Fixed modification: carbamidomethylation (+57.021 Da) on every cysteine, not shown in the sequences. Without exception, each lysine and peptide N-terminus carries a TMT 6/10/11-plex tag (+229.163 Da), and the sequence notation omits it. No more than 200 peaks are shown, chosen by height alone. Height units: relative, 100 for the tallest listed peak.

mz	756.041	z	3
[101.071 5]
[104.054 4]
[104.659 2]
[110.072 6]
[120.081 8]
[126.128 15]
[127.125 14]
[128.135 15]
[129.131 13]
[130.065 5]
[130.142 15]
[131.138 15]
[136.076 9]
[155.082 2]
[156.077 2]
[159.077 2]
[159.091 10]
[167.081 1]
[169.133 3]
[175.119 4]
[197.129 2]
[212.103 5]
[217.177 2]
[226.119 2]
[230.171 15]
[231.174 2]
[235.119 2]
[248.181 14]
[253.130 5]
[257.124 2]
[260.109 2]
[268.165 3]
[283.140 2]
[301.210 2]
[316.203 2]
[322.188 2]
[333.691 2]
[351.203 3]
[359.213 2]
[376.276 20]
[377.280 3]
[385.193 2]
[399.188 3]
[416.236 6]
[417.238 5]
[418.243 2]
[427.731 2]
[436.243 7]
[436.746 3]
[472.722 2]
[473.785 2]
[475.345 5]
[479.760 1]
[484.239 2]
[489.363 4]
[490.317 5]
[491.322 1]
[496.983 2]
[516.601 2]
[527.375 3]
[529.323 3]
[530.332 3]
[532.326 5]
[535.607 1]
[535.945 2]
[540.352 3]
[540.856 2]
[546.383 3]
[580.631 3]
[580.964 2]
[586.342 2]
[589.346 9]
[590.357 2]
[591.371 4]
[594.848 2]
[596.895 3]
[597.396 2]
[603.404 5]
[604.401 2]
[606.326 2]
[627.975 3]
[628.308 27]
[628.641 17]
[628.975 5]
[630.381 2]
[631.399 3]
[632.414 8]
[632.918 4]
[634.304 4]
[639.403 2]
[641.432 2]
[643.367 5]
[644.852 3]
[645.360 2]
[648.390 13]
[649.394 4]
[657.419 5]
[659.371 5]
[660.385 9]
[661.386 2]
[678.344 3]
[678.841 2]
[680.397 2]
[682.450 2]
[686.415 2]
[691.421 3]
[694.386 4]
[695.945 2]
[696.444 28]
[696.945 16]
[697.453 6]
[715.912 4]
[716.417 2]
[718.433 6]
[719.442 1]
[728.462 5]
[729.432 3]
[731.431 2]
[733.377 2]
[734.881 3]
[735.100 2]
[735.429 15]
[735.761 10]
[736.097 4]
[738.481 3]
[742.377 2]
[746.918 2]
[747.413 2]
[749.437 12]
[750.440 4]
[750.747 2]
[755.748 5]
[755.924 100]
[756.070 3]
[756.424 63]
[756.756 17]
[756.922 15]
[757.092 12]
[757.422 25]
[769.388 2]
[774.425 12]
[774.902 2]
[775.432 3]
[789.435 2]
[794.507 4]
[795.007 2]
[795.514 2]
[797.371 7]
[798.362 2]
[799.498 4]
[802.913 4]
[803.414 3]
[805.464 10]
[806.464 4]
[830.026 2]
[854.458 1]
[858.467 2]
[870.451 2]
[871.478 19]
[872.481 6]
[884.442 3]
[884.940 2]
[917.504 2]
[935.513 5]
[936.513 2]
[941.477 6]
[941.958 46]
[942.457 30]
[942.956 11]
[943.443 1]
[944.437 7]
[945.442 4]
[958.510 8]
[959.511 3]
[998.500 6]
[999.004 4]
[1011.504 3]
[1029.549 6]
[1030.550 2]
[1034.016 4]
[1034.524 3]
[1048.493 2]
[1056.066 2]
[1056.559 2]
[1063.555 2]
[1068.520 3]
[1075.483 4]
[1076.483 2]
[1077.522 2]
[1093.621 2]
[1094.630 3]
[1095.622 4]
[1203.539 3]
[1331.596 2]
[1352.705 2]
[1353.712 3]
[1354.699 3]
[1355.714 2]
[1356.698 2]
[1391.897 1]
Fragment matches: immonium Q at 101.071, immonium M at 104.054, immonium F at 120.081, reporter at 126.128, reporter at 127.125, reporter at 128.135, reporter at 129.131, reporter at 130.142, reporter at 131.138, immonium Y at 136.076, immonium W at 159.091, tag ion at 230.171, tag ion 13C at 231.174, b1 at 359.213, y1 at 376.276, y1 13C at 377.280, y2 at 490.317, y2 13C at 491.322, y3 at 591.371, y4-H2O at 630.381, b3 at 634.304, y4 at 648.390, y4 13C at 649.394, y5-H2O at 731.431, b4-CH4SO at 733.377, y5 at 749.437, y5 13C at 750.440, b4 at 797.371, y6-H2O at 917.504, y6 at 935.513, y6 13C at 936.513, b5 at 944.437, b5 13C at 945.442, b6 at 1075.483, b6 13C at 1076.483, b7 at 1203.539, b8 at 1331.596
Interpretation: EM[Oxidation]QYFMQQWTGTNK (confidence 99%)
Mods: oxidation on M2 | Calculated mass: 2265.0964 Da | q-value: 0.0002 | From protein: Microtubule-associated protein 1B (Map1b, P15205) | Measured neutral mass: 2265.101 Da | Order taken from the database: M2-Q3

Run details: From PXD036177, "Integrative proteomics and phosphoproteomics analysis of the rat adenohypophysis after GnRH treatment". The origin of the sample is Rattus norvegicus. Recorded for this sample: material: adenohypophysis; multiplexed conditions: negative control and GnRH (gonadorelin) treated. Proteins were digested with trypsin. Instrument used: Q Exactive HF. Fragmentation used: HCD.